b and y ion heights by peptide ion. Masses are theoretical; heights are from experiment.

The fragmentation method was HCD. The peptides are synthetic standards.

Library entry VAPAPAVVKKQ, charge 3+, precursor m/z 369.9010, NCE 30
[147.076, 160] <y1>
[171.113, 260] <b2>
[268.166, 190] <b3>
[275.171, 90] <y2>
[301.205, 20] <y5^2+>
[336.724, 40] <y6^2+>
[385.250, 999] <y7^2+>
[403.266, 160] <y3>
[420.769, 170] <y8^2+>
[436.255, 80] <b5>
[469.295, 70] <y9^2+>
[502.335, 170] <y4>
[601.403, 160] <y5>
[672.440, 160] <y6>
[769.493, 260] <y7>

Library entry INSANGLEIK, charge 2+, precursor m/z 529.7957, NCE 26
[147.113, 80] <y1>
[228.134, 420] <b2>
[260.197, 90] <y2>
[315.166, 80] <b3>
[386.203, 10] <b4>
[389.239, 60] <y3>
[416.232, 20] <y8^2+>
[473.254, 60] <y9^2+>
[500.246, 10] <b5>
[502.324, 20] <y4>
[559.345, 120] <y5>
[673.388, 310] <y6>
[744.425, 200] <y7>
[799.394, 10] <b8>
[831.457, 999] <y8>
[945.500, 480] <y9>

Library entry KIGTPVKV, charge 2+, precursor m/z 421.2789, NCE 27
[118.086, 135] <y1>
[242.186, 135] <b2>
[246.181, 621] <y2>
[362.739, 54] <b7^2+>
[400.255, 135] <b4>
[442.302, 351] <y4>
[497.308, 54] <b5>
[543.350, 54] <y5>
[596.377, 999] <b6>
[600.372, 756] <y6>
[713.456, 513] <y7>
[724.472, 162] <b7>

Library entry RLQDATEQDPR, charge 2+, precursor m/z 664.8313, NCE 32
[175.119, 40] <y1>
[272.172, 999] <y2>
[513.278, 70] <b4>
[814.405, 20] <b7>
[816.385, 30] <y7>
[1057.491, 669] <b9>

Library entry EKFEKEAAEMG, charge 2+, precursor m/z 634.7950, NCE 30
[207.080, 999] <y2>
[258.145, 130] <b2>
[336.122, 100] <y3>
[405.213, 250] <b3>
[531.759, 290] <b9^2+>
[534.256, 210] <b4>
[570.274, 210] <y10^2+>
[597.279, 250] <b10^2+>
[735.334, 160] <y7>
[862.430, 110] <b7>
[864.377, 180] <y8>
[933.468, 230] <b8>
[1011.445, 460] <y9>
[1062.510, 819] <b9>

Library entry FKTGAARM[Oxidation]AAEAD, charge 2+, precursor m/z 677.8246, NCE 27
[134.045, 70] <y1>
[205.082, 120] <y2>
[276.171, 719] <b2>
[334.124, 60] <y3>
[377.218, 160] <b3>
[405.162, 40] <y4>
[434.240, 20] <b4>
[475.747, 40] <b9^2+>
[476.199, 20] <y5>
[505.277, 40] <b5>
[511.266, 180] <b10^2+>
[575.787, 979] <b11^2+>
[604.290, 250] <y12^2+>
[611.306, 959] <b12^2+>
[623.234, 20] <y6>
[732.415, 30] <b7>
[779.335, 60] <y7>
[850.372, 100] <y8>
[879.451, 30] <b8>
[921.409, 50] <y9>
[950.488, 80] <b9>
[978.431, 290] <y10>
[1021.525, 130] <b10>
[1079.479, 999] <y11>
[1150.567, 80] <b11>

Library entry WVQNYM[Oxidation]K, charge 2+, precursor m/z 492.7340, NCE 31
[147.113, 380] <y1>
[286.155, 390] <b2>
[294.148, 390] <y2>
[399.694, 20] <y6^2+>
[414.214, 80] <b3>
[457.212, 350] <y3>
[571.254, 500] <y4>
[691.320, 60] <b5>
[699.313, 999] <y5>
[798.381, 869] <y6>

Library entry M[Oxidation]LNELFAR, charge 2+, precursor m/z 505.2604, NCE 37
[175.119, 320] <y1>
[246.156, 220] <y2>
[261.127, 160] <b2>
[375.170, 50] <b3>
[393.224, 460] <y3>
[506.309, 440] <y4>
[635.351, 370] <y5>
[749.394, 999] <y6>
[862.478, 210] <y7>

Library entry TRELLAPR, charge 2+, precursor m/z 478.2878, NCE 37
[175.119, 879] <y1>
[250.645, 20] <b4^2+>
[258.156, 160] <b2>
[272.172, 290] <y2>
[307.187, 20] <b5^2+>
[343.209, 370] <y3>
[387.199, 140] <b3>
[427.764, 190] <y7^2+>
[500.283, 200] <b4>
[569.377, 579] <y5>
[613.367, 480] <b5>
[684.404, 849] <b6>
[698.420, 999] <y6>
[781.457, 80] <b7>

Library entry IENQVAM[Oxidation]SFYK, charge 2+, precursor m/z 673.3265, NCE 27
[147.113, 90] <y1>
[243.134, 480] <b2>
[310.176, 120] <y2>
[357.177, 140] <b3>
[457.245, 60] <y3>
[485.235, 200] <b4>
[495.242, 20] <y8^2+>
[544.277, 170] <y4>
[552.263, 190] <y9^2+>
[584.304, 120] <b5>
[616.784, 60] <y10^2+>
[691.312, 180] <y5>
[762.349, 999] <y6>
[802.376, 10] <b7>
[861.417, 649] <y7>
[989.476, 210] <y8>
[1036.477, 10] <b9>
[1103.519, 519] <y9>
[1199.540, 10] <b10>
[1232.562, 100] <y10>

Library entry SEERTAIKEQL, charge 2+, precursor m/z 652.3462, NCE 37
[132.102, 90] <y1>
[217.082, 100] <b2>
[260.160, 90] <y2>
[346.124, 20] <b3>
[389.203, 20] <y3>
[502.226, 110] <b4>
[517.298, 110] <y4>
[522.770, 290] <b9^2+>
[544.309, 40] <y9^2+>
[586.799, 130] <b10^2+>
[603.273, 60] <b5>
[674.310, 420] <b6>
[787.394, 999] <b7>
[915.489, 539] <b8>
[1044.532, 240] <b9>

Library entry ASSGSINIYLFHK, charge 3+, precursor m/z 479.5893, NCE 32
[147.113, 120] <y1>
[159.076, 330] <b2>
[284.172, 480] <y2>
[354.197, 60] <y5^2+>
[390.162, 10] <b5>
[410.739, 10] <y6^2+>
[431.240, 470] <y3>
[467.761, 60] <y7^2+>
[524.303, 70] <y8^2+>
[544.324, 490] <y4>
[567.819, 50] <y9^2+>
[596.330, 70] <y10^2+>
[617.289, 40] <b7>
[639.846, 70] <y11^2+>
[683.362, 10] <y12^2+>
[707.388, 999] <y5>
[820.472, 340] <y6>
[934.515, 669] <y7>
[1047.599, 90] <y8>
[1134.631, 40] <y9>
[1191.652, 40] <y10>

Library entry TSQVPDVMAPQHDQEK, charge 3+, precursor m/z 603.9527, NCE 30
[147.113, 80] <y1>
[189.087, 160] <b2>
[317.146, 290] <b3>
[416.214, 120] <b4>
[441.209, 120] <y7^2+>
[476.728, 70] <y8^2+>
[519.241, 70] <y4>
[542.248, 30] <y9^2+>
[591.782, 140] <y10^2+>
[649.296, 70] <y11^2+>
[656.300, 130] <y5>
[697.822, 999] <y12^2+>
[747.356, 180] <y13^2+>
[881.411, 789] <y7>
[952.448, 310] <y8>
[1083.489, 190] <y9>
[1297.584, 20] <y11>
[1394.637, 60] <y12>